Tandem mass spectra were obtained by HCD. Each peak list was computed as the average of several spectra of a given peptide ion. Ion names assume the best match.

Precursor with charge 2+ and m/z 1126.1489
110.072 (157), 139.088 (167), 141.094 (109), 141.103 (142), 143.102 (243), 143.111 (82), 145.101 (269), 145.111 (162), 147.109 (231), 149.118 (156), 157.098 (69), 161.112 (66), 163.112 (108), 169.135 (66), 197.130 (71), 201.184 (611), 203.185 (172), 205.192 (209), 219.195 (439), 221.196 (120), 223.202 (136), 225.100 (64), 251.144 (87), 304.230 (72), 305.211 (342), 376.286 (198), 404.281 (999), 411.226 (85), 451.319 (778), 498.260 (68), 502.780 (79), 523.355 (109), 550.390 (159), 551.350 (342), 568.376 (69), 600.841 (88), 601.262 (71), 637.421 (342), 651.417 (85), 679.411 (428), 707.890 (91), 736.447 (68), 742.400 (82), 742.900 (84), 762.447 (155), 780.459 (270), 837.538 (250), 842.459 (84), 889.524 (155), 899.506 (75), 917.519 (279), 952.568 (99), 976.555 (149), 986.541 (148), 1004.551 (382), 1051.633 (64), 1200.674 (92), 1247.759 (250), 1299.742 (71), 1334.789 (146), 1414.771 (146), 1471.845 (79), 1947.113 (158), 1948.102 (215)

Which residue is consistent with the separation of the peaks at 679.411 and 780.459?
The observed gap, 101.048, agrees with the residue mass of threonine (T), 101.048.

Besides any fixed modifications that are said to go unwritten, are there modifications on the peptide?
Yes: an iTRAQ 8-plex tag on the N-terminus and an iTRAQ 8-plex tag on K15.

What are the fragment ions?
110.072 imm. H
169.135 internal PV-CO
197.130 internal PV
225.100 internal HS
305.211 tag ion
376.286 a1
404.281 b1
411.226 internal PVVD
451.319 y1
498.260 internal PVVDS
523.355 a2
550.390 y2
551.350 b2
600.841 b8++
637.421 y3
651.417 a3
679.411 b3
707.890 b10++
742.400 b11-H2O++
742.900 b11-H2O++ 13C
762.447 b4-H2O
780.459 b4
837.538 y5
842.459 b13-H2O++
889.524 a5
899.506 b5-H2O
917.519 b5
952.568 y6
976.555 a6
986.541 b6-H2O
1004.551 b6
1051.633 y7
1200.674 b8
1247.759 y9
1299.742 b9
1334.789 y10
1414.771 b10
1471.845 y11

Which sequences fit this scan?
(+304.21)-VFQTHSPVVDSISVK(+304.21)
Chance of being right: 99%

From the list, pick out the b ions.
b1, b2, b3, b4, b5, b6, b8, b9 and b10.

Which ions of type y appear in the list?
y1, y2, y3, y5, y6, y7, y9, y10 and y11.